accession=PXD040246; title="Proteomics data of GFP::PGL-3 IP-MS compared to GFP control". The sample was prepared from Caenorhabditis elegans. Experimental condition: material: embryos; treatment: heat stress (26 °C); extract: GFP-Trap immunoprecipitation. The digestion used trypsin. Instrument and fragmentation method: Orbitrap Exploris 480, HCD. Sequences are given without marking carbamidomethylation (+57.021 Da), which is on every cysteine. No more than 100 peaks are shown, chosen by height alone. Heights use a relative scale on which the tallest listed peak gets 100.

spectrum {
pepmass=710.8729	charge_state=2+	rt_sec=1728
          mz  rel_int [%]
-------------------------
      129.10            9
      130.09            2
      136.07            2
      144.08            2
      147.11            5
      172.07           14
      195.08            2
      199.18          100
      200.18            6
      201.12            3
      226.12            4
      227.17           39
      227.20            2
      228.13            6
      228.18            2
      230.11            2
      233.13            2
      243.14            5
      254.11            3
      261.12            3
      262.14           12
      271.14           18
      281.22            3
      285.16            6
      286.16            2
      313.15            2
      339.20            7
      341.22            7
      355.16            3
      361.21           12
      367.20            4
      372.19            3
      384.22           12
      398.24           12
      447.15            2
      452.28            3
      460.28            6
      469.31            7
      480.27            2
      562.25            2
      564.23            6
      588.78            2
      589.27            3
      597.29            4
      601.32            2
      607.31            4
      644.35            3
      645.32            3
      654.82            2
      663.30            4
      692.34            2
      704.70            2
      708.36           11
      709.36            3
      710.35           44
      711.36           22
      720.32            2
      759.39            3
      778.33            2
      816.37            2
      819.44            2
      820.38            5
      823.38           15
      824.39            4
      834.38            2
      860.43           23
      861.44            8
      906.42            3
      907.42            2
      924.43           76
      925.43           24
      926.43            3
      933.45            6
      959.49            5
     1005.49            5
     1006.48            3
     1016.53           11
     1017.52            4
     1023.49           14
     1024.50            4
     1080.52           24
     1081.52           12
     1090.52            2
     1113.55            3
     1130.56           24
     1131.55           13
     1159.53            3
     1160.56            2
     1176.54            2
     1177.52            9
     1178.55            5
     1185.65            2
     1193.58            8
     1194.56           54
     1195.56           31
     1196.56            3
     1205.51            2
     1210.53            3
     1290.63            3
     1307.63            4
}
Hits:
- IINGVTDTM(+15.99)VVDK, 99%
Mods: oxidation on M9 | Formula: C60H105N15O22S | Monoisotopic mass: 1419.7279 Da | Matched intensity: 75% | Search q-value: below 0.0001 | Protein match: Transcription termination factor 2 (CELE_T23H2.3, P91494) | Precursor neutral mass: 1419.731 Da | Residues the ladder does not order: none
Fragment assignments: 147.11 (y1); 262.14 (y2); 361.21 (y3); 460.28 (y4); 607.31 (y5); 708.36 (y6); 823.38 (y7); 924.43 (y8); 1023.49 (y9); 1080.52 (y10); 1194.56 (y11); 1307.63 (y12); 227.17 (b2); 341.22 (b3); 398.24 (b4); 129.10 (y1-H2O); 130.09 (y1-NH3); 644.35 (y6-CH4SO); 759.39 (y7-CH4SO); 860.43 (y8-CH4SO); 906.42 (y8-H2O); 1005.49 (y9-H2O); 1006.48 (y9-NH3); 1016.53 (y10-CH4SO); 1130.56 (y11-CH4SO); 1176.54 (y11-H2O); 1177.52 (y11-NH3); 588.78 (y11-H2O(2+)); 589.27 (y11-NH3(2+)); 1290.63 (y12-NH3); 645.32 (y12-H2O(2+)); 480.27 (b5-NH3); 199.18 (a2); 144.08 (int NG-CO); 172.07 (int NG); 201.12 (int VT); 228.13 (int IN); 271.14 (int NGV); 285.16 (int ING); 372.19 (int NGVT); 384.22 (int INGV); 200.18 (a2 isotope); 228.18 (b2 isotope); 286.16 (int ING isotope); 709.36 (y6 isotope); 824.39 (y7 isotope); 861.44 (y8-CH4SO isotope); 907.42 (y8-H2O isotope); 925.43 (y8 isotope); 926.43 (y8 2nd isotope); 1024.50 (y9 isotope); 1081.52 (y10 isotope); 1195.56 (y11 isotope); 1196.56 (y11 2nd isotope)